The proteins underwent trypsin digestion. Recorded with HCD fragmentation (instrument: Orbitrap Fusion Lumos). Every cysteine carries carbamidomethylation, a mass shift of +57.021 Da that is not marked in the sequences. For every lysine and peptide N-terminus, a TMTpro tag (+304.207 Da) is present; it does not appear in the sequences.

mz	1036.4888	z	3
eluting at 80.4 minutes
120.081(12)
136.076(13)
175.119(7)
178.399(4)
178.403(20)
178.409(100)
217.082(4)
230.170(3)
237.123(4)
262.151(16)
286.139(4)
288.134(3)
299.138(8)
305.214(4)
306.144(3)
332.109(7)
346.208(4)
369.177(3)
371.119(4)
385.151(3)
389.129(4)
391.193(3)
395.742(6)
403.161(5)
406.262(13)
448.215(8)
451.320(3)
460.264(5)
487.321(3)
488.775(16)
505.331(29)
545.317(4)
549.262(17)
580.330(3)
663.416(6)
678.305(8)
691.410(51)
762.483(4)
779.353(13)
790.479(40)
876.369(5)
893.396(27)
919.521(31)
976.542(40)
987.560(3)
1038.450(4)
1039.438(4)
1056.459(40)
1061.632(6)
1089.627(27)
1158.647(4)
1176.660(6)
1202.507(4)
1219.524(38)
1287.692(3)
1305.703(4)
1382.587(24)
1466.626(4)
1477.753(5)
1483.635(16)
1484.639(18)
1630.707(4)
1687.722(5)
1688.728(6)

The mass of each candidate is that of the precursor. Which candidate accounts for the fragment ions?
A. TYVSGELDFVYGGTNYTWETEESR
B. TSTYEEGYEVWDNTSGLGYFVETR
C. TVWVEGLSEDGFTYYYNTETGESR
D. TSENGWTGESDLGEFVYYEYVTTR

Option C, TVWVEGLSEDGFTYYYNTETGESR. The number of matched b and y ions is 4 for A, 2 for B, 24 for C and 2 for D.

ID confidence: 99%
Identified fragments:
- Imm-F, 120.081
- Imm-Y, 136.076
- y1, 175.119
- internal SE, 217.082
- y2, 262.151
- internal VEG, 286.139
- internal GFT-H2O, 288.134
- intact tag, 305.214
- internal GFT, 306.144
- internal SED, 332.109
- internal SEDG, 389.129
- y3, 391.193
- b1, 406.262
- y4, 448.215
- b2-H2O, 487.321
- b2, 505.331
- y5, 549.262
- a3, 663.416
- y6, 678.305
- b3, 691.410
- a4, 762.483
- y7, 779.353
- b4, 790.479
- y8-NH3, 876.369
- y8, 893.396
- b5, 919.521
- b6, 976.542
- y9-H2O, 1038.450
- y9-NH3, 1039.438
- y9, 1056.459
- a7, 1061.632
- b7, 1089.627
- b8-H2O, 1158.647
- b8, 1176.660
- y10-NH3, 1202.507
- y10, 1219.524
- b9-H2O, 1287.692
- b9, 1305.703
- y11, 1382.587
- b11, 1477.753
- y12, 1483.635
- y12 iso1, 1484.639
- y13, 1630.707
- y14, 1687.722
- y14 iso1, 1688.728